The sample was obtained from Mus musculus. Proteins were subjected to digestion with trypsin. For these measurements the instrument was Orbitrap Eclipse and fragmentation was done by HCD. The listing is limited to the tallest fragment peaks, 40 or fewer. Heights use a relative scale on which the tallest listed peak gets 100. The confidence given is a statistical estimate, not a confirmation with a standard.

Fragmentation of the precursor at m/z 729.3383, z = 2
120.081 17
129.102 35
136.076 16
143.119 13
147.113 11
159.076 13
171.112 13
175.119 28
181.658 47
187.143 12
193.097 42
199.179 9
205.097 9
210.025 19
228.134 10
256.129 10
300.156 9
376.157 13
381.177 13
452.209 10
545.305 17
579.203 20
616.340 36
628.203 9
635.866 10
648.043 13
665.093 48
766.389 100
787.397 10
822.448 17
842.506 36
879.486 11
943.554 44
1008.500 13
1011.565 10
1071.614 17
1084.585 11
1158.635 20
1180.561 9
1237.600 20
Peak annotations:
  175.119 y1 +R
  766.389 y6
  1180.561 y10
  579.203 b5
  193.097 a1
  120.081 imm(F)
  136.076 imm(Y)
Best candidate: [+57.0215]-YGGDEIPFSPYR (toss-up); YGGD[+57.0215]EIPFSPYR (long shot)
The doubt is over which residue is modified.